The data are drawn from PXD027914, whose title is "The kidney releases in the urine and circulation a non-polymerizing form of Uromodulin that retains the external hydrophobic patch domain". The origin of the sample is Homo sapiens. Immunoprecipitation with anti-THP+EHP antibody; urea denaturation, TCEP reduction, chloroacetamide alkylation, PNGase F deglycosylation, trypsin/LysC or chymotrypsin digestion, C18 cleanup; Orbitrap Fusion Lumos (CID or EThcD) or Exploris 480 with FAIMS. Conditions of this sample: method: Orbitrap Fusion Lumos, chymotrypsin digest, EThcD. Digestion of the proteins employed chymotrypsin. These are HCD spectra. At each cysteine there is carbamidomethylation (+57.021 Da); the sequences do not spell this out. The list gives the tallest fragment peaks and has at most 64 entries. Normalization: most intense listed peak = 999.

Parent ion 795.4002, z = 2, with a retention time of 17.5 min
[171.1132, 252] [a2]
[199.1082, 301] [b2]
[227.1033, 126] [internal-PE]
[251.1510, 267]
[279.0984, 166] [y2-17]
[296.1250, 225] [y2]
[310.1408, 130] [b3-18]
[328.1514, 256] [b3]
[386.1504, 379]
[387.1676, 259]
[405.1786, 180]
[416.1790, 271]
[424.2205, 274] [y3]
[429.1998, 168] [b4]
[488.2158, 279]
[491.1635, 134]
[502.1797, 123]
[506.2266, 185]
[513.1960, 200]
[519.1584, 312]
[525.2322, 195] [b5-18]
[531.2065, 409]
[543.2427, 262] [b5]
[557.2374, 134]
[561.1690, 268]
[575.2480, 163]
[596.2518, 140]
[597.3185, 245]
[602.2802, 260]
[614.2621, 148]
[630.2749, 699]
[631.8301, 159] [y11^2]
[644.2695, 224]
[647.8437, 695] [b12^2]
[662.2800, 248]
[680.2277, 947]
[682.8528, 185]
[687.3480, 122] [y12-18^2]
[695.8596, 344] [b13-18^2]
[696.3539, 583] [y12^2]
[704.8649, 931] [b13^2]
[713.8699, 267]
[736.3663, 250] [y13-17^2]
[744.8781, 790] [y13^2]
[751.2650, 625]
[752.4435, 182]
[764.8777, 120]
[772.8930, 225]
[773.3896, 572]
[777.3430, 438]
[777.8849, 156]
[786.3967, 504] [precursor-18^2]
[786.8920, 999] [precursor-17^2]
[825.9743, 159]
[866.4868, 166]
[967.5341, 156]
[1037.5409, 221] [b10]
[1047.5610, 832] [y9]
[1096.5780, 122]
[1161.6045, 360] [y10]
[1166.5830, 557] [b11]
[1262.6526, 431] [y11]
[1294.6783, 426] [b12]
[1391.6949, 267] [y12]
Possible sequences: {"TPETNPRAGLEKNY": 0.99}
Molecular formula: C68H108N20O24; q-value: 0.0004; Stretches of unproven order: P6-L10